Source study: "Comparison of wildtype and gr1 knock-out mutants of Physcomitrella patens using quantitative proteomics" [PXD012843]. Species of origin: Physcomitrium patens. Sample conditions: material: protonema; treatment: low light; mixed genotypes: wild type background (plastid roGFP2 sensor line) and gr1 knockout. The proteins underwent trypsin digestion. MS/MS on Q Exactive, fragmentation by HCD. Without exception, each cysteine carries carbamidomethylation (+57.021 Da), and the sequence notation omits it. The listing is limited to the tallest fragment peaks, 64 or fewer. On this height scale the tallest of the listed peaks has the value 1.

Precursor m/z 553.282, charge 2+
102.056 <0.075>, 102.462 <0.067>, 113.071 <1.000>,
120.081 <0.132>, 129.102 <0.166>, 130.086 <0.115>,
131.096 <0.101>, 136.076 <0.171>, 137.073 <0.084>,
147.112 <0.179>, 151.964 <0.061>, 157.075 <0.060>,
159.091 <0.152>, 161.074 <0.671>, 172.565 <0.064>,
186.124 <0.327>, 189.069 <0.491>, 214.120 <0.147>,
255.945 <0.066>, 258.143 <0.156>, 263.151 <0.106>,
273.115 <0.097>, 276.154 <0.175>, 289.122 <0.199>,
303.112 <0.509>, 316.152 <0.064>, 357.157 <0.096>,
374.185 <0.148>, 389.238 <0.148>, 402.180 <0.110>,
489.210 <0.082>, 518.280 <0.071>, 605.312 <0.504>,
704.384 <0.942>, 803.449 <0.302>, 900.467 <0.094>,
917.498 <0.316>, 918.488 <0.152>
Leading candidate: GMNVVSEIEK
Posterior probability: 99%
Elemental formula: C46H80N12O17S | Theoretical neutral mass: 1104.5485 Da | Share of listed intensity explained: 68% | Cleavages seen: 8 of 9 | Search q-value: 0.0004 | Taxon: Physcomitrium patens | Stretches of unproven order: G1-M2
Fragment annotation: 102.056 is imm E, 129.102 is y1-H2O, 130.086 is y1-NH3, 147.112 is y1, 161.074 is a2, 186.124 is int(NV-CO), 189.069 is b2, 214.120 is int(NV), 258.143 is y2-H2O, 276.154 is y2, 303.112 is b3, 316.152 is int(VSE), 374.185 is a4, 389.238 is y3, 402.180 is b4, 518.280 is y4, 605.312 is y5, 704.384 is y6, 803.449 is y7, 900.467 is y8-NH3, 917.498 is y8